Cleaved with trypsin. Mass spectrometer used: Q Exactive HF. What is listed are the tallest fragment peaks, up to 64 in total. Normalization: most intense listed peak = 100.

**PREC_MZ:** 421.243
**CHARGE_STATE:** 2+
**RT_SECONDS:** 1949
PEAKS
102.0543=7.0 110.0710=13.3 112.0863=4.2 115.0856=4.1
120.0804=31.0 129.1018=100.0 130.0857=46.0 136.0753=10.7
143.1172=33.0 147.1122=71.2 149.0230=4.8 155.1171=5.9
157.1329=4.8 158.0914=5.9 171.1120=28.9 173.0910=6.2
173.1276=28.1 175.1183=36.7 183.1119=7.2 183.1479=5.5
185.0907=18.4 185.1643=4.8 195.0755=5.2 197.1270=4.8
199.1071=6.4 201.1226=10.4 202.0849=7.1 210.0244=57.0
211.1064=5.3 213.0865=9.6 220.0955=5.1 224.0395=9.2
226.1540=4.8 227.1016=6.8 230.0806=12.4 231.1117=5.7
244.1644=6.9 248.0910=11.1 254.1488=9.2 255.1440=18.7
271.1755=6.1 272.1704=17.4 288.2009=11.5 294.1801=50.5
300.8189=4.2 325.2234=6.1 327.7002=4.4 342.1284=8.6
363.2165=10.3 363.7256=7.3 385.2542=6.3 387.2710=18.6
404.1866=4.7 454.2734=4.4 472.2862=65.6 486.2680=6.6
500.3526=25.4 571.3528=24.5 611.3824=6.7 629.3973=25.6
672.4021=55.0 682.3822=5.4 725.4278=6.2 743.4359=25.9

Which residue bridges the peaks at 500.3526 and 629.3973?
The spacing comes out at 129.0447. That corresponds to glutamate (E), residue mass 129.0426.

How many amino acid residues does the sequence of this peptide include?
Residues: 7.

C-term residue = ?
R = arginine.

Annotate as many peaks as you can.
{"175.1183": "y1+", "288.2009": "y2+", "387.2710": "y3+", "500.3526": "y4+", "629.3973": "y5+", "363.7256": "y6++", "213.0865": "b2+", "342.1284": "b3+", "158.0914": "y1-NH3+", "271.1755": "y2-NH3+", "611.3824": "y5-H2O+", "195.0755": "b2-H2O+", "185.0907": "a2+", "102.0543": "imm E", "112.0863": "imm R-NH3"}

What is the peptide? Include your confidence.
* DPEIVLR | 0.99
Probably co-isolated: VATVSLPR, 2+, precursor 421.76. Ions: b2+ 171.1120, y2+ 272.1704, y3+ 385.2542, y4+ 472.2862, y5+ 571.3528, y6+ 672.4021, y7+ 743.4359